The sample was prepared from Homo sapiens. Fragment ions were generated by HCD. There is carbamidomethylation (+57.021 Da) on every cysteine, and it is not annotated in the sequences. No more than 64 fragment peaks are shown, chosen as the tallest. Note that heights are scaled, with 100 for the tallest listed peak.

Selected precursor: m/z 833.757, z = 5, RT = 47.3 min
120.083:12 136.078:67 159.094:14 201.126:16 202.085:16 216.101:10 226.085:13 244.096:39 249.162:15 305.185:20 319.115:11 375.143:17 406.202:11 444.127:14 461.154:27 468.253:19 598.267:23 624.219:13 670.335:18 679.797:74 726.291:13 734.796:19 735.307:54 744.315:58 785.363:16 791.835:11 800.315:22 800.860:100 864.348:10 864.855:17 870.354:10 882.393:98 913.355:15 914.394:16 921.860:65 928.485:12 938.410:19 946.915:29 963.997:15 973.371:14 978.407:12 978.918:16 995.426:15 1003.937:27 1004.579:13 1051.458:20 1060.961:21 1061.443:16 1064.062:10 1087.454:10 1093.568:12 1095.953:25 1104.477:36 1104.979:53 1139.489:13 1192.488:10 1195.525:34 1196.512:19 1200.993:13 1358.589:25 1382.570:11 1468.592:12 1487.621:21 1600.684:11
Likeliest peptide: GKNYYFVSHDQMMQDISNNEYLEYGSHEDAMYGTK
Probability correct: 90%
PTMs: none; Molecular formula: C181H258N46O62S3; Calculated monoisotopic mass: 4163.7612 Da; Share of listed intensity explained: 66%; Backbone bonds with an ion: 15 of 34; Measured neutral mass: 4163.749 Da; Stretches of unproven order: G1-I16, G25-S26, A30-M31, G33-K35
Assigned peaks:
800.860 y14++
882.393 y15++
679.797 y12++
136.078 immonium Y
744.315 y13++
735.307 y13-H2O++
1104.979 y19++ M+1
244.096 int DQ
1104.477 y19++
1195.525 y11
946.915 y16++
1003.937 y17++
1358.589 y12
1095.953 y19-NH3++
598.267 y11++
1060.961 y18++
1487.621 y13
305.185 y3
1051.458 y9
938.410 y16-NH3++
468.253 y4
670.335 y6
914.394 y8
201.126 int IS
785.363 y7
202.085 int SN
995.426 y17-NH3++
120.083 immonium F
406.202 int EYL
1600.684 y14
216.101 int DQ-CO